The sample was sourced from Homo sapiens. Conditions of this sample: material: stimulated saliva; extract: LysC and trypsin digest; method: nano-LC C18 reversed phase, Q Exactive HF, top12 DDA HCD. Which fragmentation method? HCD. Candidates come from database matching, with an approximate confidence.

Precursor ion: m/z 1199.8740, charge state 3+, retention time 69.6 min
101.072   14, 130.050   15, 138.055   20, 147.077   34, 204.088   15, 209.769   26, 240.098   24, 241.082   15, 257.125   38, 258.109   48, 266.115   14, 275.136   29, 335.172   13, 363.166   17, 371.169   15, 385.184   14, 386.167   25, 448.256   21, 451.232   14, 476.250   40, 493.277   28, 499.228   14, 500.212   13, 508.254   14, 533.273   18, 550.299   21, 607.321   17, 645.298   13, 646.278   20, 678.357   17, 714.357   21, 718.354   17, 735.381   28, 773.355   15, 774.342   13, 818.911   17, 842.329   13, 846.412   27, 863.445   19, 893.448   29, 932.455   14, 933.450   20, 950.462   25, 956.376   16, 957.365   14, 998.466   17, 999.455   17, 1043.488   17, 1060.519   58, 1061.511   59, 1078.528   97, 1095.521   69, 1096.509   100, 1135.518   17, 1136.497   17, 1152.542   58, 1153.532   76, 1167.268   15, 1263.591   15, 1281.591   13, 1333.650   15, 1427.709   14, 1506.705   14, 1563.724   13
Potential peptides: {"QGPPLGGQQSQPSAGDGNQDDGPQQGPPQQGGQQQQ with an M+1 precursor": 0.70, "anything else": 0.30}
Annotation: 1078.528 b11; 1095.521 y10; 1061.511 b11-NH3; 1152.542 y11; 1060.519 b11-H2O; 258.109 y2-NH3; 476.250 b5-NH3; 257.125 y2-H2O; 147.077 y1; 275.136 y2; 735.381 b8; 493.277 b5; 846.412 b9-NH3; 386.167 y3-NH3; 550.299 b6; 933.450 b10-NH3; 863.445 b9; 533.273 b6-NH3; 363.166 b4-NH3; 607.321 b7; 1135.518 y11-NH3; 718.354 b8-NH3; 998.466 y9; 1333.650 b14; 130.050 y1-NH3; 371.169 internal-GGQQ; 773.355 y7; 932.455 b10-H2O; 508.254 internal-PQQGP; 266.115 b3-NH3; 451.232 internal-PPQQ; 101.072 a1; 385.184 y3-H2O; 645.298 y6